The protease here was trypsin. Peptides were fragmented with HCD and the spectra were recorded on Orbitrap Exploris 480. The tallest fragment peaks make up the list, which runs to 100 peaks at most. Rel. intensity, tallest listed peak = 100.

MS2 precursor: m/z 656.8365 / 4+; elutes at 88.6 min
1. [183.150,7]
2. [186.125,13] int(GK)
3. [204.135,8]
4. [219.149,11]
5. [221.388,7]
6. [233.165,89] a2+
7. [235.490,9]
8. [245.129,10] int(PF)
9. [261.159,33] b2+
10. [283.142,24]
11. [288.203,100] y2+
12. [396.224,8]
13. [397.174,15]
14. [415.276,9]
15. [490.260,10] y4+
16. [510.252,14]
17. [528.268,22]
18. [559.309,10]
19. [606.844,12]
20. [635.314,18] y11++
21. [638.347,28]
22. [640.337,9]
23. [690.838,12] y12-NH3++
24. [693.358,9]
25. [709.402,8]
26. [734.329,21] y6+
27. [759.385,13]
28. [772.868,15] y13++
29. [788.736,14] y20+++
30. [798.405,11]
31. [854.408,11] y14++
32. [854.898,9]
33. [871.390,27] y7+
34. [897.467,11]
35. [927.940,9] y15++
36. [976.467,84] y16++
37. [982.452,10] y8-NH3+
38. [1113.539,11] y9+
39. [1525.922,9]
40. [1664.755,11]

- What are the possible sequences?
  FLINGKPFYFQGVNKHEDSDIR
ID confidence: very strong

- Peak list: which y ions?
  y2, y4, y6, y7, y9, y11, y13, y14, y15, y16 and y20.

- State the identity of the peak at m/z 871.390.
  m/z 871.390 is y7+: the last 7 residues (HEDSDIR), charge 1+.